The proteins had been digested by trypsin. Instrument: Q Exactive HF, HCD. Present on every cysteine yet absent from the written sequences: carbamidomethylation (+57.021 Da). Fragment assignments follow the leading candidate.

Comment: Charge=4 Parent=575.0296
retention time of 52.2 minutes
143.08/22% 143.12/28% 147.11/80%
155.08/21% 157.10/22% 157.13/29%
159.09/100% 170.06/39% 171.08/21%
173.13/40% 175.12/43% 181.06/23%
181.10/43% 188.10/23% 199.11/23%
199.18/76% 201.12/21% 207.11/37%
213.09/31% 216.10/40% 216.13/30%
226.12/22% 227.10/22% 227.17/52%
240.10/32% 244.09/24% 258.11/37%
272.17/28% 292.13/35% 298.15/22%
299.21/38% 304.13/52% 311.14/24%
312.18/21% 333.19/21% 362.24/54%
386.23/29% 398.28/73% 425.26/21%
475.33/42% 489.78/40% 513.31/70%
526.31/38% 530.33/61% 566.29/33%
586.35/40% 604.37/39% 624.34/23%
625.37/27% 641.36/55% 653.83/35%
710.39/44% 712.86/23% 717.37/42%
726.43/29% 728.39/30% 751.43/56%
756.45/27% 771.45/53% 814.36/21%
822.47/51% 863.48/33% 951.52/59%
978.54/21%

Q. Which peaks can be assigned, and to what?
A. 175.12 = y1 +R | 312.18 = y2 +H | 425.26 = y3 +L | 526.31 = y4 +T | 625.37 = y5 +V | 726.43 = y6 +T | 863.48 = y7 +H | 653.83 = y10++ +WEQ | 710.39 = y11++ +I | 216.10 = b2 +NT | 188.10 = a2 | 159.09 = imm(W)

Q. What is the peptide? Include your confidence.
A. NTTMEETAIWEQHTVTLHR
Confidence: 0.99
Not ruled out: -
Likely co-fragmented peptide: KGIVDQSQQAYQEAFEISKK [z=4] - 147.11 = y1 | 299.21 = b3 | 362.24 = y3 | 398.28 = b4 | 475.33 = y4 | 513.31 = b5 | 604.37 = y5 | 641.36 = b6 | 728.39 = b7 | 751.43 = y6 | 822.47 = y7 | 951.52 = y8